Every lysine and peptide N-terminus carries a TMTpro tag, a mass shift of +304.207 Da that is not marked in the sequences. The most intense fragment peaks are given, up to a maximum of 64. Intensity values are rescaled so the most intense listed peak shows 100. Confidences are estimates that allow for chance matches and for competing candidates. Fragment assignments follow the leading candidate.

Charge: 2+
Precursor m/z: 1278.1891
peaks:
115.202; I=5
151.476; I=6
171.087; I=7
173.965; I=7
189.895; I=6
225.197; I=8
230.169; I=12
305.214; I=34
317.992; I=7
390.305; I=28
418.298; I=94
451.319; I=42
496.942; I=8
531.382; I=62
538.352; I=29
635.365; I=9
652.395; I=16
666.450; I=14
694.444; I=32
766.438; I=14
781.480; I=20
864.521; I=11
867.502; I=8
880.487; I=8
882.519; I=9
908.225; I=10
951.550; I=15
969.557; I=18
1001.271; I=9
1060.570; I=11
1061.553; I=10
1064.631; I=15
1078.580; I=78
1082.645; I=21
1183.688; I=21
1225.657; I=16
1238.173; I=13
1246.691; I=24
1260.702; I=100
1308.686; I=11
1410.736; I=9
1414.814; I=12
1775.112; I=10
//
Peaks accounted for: 451.319 y1 +K; 538.352 y2 +S; 652.395 y3 +N; 766.438 y4 +N; 880.487 y5 +N; 1078.580 y7 +PT; 1225.657 y8 +F; 418.298 b1 +L; 531.382 b2 +I; 694.444 b3 +Y; 781.480 b4 +S; 882.519 b5 +T; 969.557 b6 +S; 1082.645 b7 +L; 1183.688 b8 +T; 635.365 y3-NH3; 1060.570 y7-H2O; 1061.553 y7-NH3; 1308.686 y9-CH4SO; 864.521 b5-H2O; 951.550 b6-H2O; 1064.631 b7-H2O; 390.305 a1; 666.450 a3; 305.214 intact tag
Best match: LIYSTSLTM(+15.99)FPTNNNSK (prob. 0.99)
Modified residues: oxidation on M9
Theoretical neutral mass: 2554.3598 Da
Explained intensity: 71%
Cleavages seen: 15 of 16
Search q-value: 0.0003

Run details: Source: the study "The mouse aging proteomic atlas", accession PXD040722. Origin (species): Mus musculus. Sample conditions: strain: C57BL/6J; genotype: wild type; mixed in run: ages 6, 15, 24 and 30 months. The proteins had been digested by trypsin. Instrument: Orbitrap Fusion Lumos.